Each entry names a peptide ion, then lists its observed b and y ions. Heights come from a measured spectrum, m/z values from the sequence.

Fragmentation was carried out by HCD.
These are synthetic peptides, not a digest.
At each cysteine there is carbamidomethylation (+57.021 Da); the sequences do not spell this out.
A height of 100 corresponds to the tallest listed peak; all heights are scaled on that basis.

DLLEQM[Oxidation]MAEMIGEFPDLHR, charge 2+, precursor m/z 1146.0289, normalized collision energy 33
  175.119[96] y1
  229.118[51] b2
  312.178[16] y2
  342.202[27] b3
  425.262[49] y3
  540.289[13] y4
  637.342[50] y5
  784.410[40] y6
  913.453[10] y7
  970.474[100] y8
  1083.558[39] y9
  1214.599[46] y10
  1343.641[32] y11
  1414.678[37] y12
  1545.719[17] y13

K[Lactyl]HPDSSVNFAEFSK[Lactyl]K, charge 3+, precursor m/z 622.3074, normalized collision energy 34
  147.113[14] y1
  291.168[2] y4 2+
  338.182[81] b2
  347.229[38] y2
  434.261[49] y3
  435.235[3] b3
  464.742[3] y7 2+
  469.222[8] b8 2+
  542.757[12] b9 2+
  550.262[10] b4
  581.329[69] y4
  637.294[9] b5
  710.372[78] y5
  724.326[46] b6
  781.409[70] y6
  823.394[41] b7
  928.477[25] y7
  937.437[100] b8
  1042.520[18] y8
  1084.506[8] b9
  1284.585[3] b11

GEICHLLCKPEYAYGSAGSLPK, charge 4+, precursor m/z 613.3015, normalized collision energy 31
  147.113[62] y1
  187.071[14] b2
  244.166[100] y2
  251.155[8] y5 2+
  300.155[4] b3
  355.668[2] b6 2+
  357.250[8] y3
  358.701[2] y8 2+
  440.232[5] y9 2+
  460.186[6] b4
  475.751[4] y10 2+
  492.225[1] b8 2+
  501.303[70] y5
  524.583[8] b13 3+
  572.340[36] y6
  604.799[13] b10 2+
  618.654[1] y17 3+
  659.372[33] y7
  664.340[3] y18 3+
  669.321[4] b11 2+
  670.330[12] y13 2+
  710.329[20] b6
  716.394[46] y8
  717.684[3] y19 3+
  736.347[3] b20 3+
  750.852[19] b12 2+
  755.378[8] y20 3+
  786.371[57] b13 2+
  798.392[1] y21 3+
  823.413[33] b7
  867.903[5] b14 2+
  879.457[5] y9
  896.413[18] b15 2+
  939.929[9] b16 2+
  983.444[22] b8
  1047.475[3] b19 2+
  1111.539[7] b9
  1113.557[4] y11
  1242.600[2] y12
  1337.634[1] b11
  1571.734[4] b13
  1734.798[2] b14

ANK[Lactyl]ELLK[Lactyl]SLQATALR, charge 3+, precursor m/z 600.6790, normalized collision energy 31
  175.119[79] y1
  186.087[8] b2
  288.203[11] y2
  359.240[26] y3
  386.203[47] b3
  386.737[14] y7 2+
  460.288[31] y4
  471.269[28] b7 2+
  530.311[12] y9 2+
  531.325[79] y5
  628.330[24] b5
  635.356[25] b10 2+
  659.383[100] y6
  741.414[39] b6
  772.468[27] y7
  859.500[41] y8
  941.530[6] b7
  1059.616[13] y9

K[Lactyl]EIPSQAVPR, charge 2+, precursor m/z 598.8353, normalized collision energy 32
  175.119[58] y1
  272.172[12] y2
  314.171[1] b5 2+
  329.188[5] y6 2+
  330.166[62] b2
  371.240[5] y3
  434.256[2] y8 2+
  442.277[2] y4
  443.250[20] b3
  570.336[5] y5
  657.368[4] y6
  754.421[100] y7
  867.505[27] y8

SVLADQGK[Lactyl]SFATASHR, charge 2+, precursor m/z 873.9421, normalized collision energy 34
  175.119[30] y1
  187.108[72] b2
  300.192[56] b3
  312.178[16] y2
  371.229[12] b4
  399.210[27] y3
  470.247[24] y4
  486.256[7] b5
  538.778[2] y9 2+
  553.280[3] b10 2+
  567.289[2] y10 2+
  571.295[34] y5
  614.314[5] b6
  631.318[4] y11 2+
  642.332[40] y6
  671.336[4] b7
  688.831[4] y12 2+
  724.350[8] y13 2+
  780.892[8] y14 2+
  789.400[40] y7
  830.426[1] y15 2+
  871.452[2] b8
  876.432[100] y8
  1076.548[29] y9
  1133.570[96] y10
  1261.628[38] y11
  1376.655[52] y12
  1447.692[34] y13
  1560.776[8] y14

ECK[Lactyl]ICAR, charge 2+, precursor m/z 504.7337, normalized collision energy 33
  175.119[100] y1
  246.156[38] y2
  519.271[9] y4
  719.387[12] y5

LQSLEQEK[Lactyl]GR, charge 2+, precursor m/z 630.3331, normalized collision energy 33
  175.119[6] y1
  232.140[9] y2
  242.150[23] b2
  329.182[10] b3
  345.182[1] y5 2+
  409.704[1] y6 2+
  432.257[7] y3
  442.266[1] b4
  466.246[1] y7 2+
  561.299[8] y4
  571.309[1] b5
  573.791[1] y9 2+
  689.358[20] y5
  699.367[1] b6
  818.400[30] y6
  931.484[18] y7
  1018.516[100] y8
  1028.526[1] b8
  1146.575[3] y9

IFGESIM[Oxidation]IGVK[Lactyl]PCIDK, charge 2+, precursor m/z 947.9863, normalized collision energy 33
  147.113[88] y1
  261.160[100] b2
  262.140[40] y2
  318.181[56] b3
  375.224[43] y3
  447.224[78] b4

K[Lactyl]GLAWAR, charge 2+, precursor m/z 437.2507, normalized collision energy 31
  175.119[42] y1
  221.637[1] b4 2+
  246.156[18] y2
  258.145[39] b2
  308.682[1] y5 2+
  314.676[1] b5 2+
  371.229[43] b3
  432.235[36] y3
  442.266[6] b4
  503.272[56] y4
  616.357[48] y5
  628.345[2] b5
  673.378[100] y6

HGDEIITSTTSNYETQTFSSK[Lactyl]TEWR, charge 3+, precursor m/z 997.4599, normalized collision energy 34
  175.119[80] y1
  195.088[14] b2
  310.115[15] b3
  361.198[70] y2
  439.157[38] b4
  490.241[21] y3
  552.241[56] b5
  591.289[40] y4
  665.325[74] b6
  710.323[21] b13 2+
  766.373[24] b7
  791.405[19] y5
  853.405[32] b8
  878.437[46] y6
  954.453[32] b9
  965.469[100] y7
  1055.500[17] b10
  1112.537[82] y8
  1213.585[84] y9
  1256.575[25] b12
  1341.643[30] y10
  1419.639[18] b13
  1442.691[34] y11
  1548.681[25] b14
  1571.734[18] y12